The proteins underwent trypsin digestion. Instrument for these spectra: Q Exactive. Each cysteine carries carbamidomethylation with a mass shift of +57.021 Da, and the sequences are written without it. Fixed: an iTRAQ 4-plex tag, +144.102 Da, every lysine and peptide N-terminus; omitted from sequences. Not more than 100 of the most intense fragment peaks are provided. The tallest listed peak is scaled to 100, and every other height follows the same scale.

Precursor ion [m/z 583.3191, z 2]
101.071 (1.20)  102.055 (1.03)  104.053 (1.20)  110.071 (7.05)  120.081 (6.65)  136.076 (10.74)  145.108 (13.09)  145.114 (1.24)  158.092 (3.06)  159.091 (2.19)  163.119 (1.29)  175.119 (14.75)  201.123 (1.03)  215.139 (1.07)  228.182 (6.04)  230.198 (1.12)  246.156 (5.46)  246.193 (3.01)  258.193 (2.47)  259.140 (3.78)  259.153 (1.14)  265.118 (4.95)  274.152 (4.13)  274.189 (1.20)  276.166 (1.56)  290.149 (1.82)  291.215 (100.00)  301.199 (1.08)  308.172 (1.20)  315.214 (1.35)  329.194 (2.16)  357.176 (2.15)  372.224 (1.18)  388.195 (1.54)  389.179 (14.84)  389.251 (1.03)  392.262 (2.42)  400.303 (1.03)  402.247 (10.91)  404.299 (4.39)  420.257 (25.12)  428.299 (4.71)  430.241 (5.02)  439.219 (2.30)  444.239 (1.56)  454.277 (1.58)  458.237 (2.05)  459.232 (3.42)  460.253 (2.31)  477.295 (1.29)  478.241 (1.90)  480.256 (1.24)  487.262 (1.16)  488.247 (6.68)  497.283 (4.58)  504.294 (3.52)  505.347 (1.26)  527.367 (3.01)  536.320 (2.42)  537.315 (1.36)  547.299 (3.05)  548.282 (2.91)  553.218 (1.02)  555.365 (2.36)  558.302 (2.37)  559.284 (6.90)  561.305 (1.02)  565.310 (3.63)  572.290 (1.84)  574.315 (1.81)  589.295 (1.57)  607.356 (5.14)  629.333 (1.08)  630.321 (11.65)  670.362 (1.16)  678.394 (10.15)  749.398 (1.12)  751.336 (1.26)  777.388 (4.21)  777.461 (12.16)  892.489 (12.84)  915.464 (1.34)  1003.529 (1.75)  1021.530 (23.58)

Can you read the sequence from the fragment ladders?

The precursor appears at m/z 583.3191 with charge 2+; its neutral mass is 1164.624 Da.

y series | from C-terminus | start H2O + H+ (19.018):
y1 175.119: +156.101 = R
y2 276.166: +101.047 = T
y3 389.251: +113.085 = L/I
y4 536.320: +147.069 = F
y5 607.356: +71.036 = A
y6 678.394: +71.038 = A
y7 777.461: +99.067 = V
y8 892.489: +115.028 = D
The whole peptide (MH+) lies 273.14 above the last y ion, matching E with the terminal +144.10

In the b series, reading runs from the N-terminus and begins at a proton (1.007):
b1 274.152: +273.145 = E with the terminal +144.10
b2 389.179: +115.027 = D
b3 488.247: +99.068 = V
b4 559.284: +71.037 = A
b5 630.321: +71.037 = A
b6 777.388: +147.067 = F
Step from the last b ion to MH+ less water: 370.23 = an open gap

It matches EDVAAFITR, which is 1164.626 Da by calculation. Note that the steps do not separate L from I.

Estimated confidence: confident, 99%
Peak assignments: [(389.179, "b2"), (175.119, "y1"), (145.108, "tag ion"), (892.489, "y8"), (777.461, "y7"), (630.321, "b5"), (678.394, "y6"), (559.284, "b4"), (488.247, "b3"), (120.081, "Imm-F"), (246.156, "a1"), (607.356, "y5"), (777.388, "b6"), (274.152, "b1"), (259.140, "y2-NH3"), (158.092, "y1-NH3"), (536.320, "y4"), (460.253, "a3"), (357.176, "internal DVAA"), (290.149, "internal AAF"), (574.315, "precursor-H2O 2+"), (276.166, "y2"), (372.224, "y3-NH3"), (749.398, "a6"), (102.055, "Imm-E"), (389.251, "y3")]